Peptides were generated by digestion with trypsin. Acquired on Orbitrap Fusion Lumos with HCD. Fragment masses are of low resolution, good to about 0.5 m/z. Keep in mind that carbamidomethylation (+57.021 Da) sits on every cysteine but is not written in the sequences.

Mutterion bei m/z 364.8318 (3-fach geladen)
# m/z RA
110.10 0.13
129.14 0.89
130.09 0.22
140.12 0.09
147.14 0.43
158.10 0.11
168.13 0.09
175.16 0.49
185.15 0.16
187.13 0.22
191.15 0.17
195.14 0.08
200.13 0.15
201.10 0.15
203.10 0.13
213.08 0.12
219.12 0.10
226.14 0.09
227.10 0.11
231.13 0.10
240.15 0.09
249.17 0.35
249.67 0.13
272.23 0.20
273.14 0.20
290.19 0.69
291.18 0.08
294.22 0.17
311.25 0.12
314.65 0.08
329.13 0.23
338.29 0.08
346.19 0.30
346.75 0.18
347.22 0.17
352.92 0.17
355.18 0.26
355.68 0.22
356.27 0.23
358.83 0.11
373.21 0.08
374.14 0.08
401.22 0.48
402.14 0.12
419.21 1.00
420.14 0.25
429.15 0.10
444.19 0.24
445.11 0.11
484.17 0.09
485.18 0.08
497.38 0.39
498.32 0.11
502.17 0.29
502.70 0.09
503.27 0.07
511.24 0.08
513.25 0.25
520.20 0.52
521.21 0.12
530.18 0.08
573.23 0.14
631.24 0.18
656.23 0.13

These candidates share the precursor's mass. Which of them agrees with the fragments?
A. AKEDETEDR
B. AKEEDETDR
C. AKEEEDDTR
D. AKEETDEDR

AKEDETEDR, option A. b and y ions with a match: 10 for A, 8 for B, 5 for C and 7 for D.

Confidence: 99%
What each peak is: 175.16 y1, 290.19 y2, 419.21 y3, 520.20 y4, 511.24 y8^2+, 200.13 b2, 444.19 b4, 573.23 b5, 158.10 y1-NH3, 401.22 y3-H2O, 420.14 y3 isotope, 521.21 y4 isotope